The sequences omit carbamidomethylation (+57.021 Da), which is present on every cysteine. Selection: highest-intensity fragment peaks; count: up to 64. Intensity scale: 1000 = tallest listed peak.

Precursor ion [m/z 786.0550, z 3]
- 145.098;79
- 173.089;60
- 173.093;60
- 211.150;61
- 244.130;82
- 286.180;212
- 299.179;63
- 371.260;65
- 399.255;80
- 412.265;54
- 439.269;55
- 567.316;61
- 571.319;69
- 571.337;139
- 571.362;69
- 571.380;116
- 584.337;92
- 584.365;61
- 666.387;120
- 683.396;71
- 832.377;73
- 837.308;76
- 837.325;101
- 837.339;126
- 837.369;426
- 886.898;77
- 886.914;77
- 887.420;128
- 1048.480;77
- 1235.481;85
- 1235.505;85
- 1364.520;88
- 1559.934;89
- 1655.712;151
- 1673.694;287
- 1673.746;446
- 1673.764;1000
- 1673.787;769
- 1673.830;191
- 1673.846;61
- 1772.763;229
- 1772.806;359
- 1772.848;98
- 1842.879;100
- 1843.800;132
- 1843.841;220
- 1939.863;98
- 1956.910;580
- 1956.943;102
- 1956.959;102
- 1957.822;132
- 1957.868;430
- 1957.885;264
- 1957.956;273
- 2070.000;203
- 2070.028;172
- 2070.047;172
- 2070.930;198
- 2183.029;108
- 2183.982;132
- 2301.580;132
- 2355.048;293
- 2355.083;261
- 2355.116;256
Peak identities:
* 145.10 = a2
* 173.09 = b2
* 286.18 = b3
* 399.26 = b4
* 567.32 = b6-NH3
* 584.34 = b6
* 666.39 = b7-NH3
* 683.40 = b7
* 837.37 = y14++
* 886.91 = y15++
* 887.42 = y15++ M+1
* 1235.48 = y10
* 1364.52 = y11
* 1655.71 = y14-H2O
* 1673.75 = y14
* 1772.81 = y15
* 1843.84 = y16
* 1939.86 = y17-H2O
* 1957.89 = y17
Proposed peptide: TALLNAVPIVESSNDFEEDHR
Probability correct: 90%
Mods: none
Theoretical neutral mass: 2355.1343 Da
Error: +3.8 ppm
Explained intensity: 28%
Cleavages seen: 8 of 20
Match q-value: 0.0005
Order not fixed by the main ion series: T1-A2, P8-V10, S12-R21

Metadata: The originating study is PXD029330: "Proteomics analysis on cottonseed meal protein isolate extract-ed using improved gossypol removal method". Sampled organism(s): Gossypium hirsutum. Recorded for this sample: material: cottonseed meal protein isolate; treatment: gossypol removal (phosphoric acid in ethanol). The peptides come from proteins digested with trypsin. For these measurements the instrument was TripleTOF 6600.